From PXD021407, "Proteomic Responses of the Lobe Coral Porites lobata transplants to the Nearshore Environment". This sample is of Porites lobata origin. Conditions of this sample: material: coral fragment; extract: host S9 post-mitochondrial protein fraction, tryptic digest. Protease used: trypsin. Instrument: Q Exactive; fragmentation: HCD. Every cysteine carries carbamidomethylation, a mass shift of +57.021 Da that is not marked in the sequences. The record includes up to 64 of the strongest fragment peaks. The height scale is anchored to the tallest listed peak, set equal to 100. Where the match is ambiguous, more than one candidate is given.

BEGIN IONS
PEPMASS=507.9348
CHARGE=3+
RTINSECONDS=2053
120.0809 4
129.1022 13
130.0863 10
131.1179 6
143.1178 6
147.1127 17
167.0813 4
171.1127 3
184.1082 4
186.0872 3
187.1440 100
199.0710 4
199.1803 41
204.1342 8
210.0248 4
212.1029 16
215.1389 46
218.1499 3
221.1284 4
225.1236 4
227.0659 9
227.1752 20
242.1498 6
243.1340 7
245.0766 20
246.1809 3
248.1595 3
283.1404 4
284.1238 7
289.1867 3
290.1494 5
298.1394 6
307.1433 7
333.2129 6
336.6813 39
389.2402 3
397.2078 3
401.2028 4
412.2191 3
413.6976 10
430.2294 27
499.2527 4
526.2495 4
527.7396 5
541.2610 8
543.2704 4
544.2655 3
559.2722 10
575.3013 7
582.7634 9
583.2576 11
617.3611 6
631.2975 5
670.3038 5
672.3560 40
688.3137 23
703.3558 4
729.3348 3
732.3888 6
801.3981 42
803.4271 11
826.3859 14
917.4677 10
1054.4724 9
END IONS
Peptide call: IIIQGGNPGEHVCK
Confidence: 0.99
Monoisotopic mass: 1520.7769 Da | Precursor mass error: +3.7 ppm | Explained intensity: 25% | Bond coverage: 7 of 13 | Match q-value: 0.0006 | Protein match: UspA domain-containing protein (PLOB_00028241, A0ABN8NSM3) | Protein positions: 433-446 | Order taken from the database: I3-Q4, G5-N7, G9-E10, H11-V12
Fragment matches: 129.1022 (y1-H2O) | 130.0863 (y1-NH3) | 147.1127 (y1) | 199.1803 (a2) | 227.1752 (b2) | 284.1238 (int. PGE) | 307.1433 (y2) | 413.6976 (y7++) | 526.2495 (y4-NH3) | 527.7396 (y10++) | 543.2704 (y4) | 582.7634 (y11-H2O++) | 583.2576 (y11-NH3++) | 729.3348 (y6) | 826.3859 (y7) | 1054.4724 (y10)
Probably mixed in: TLIEEPEGK (2+, m/z 508.27): 204.1342 (y2) | 215.1389 (b2) | 430.2294 (y4) | 559.2722 (y5) | 688.3137 (y6) | 801.3981 (y7)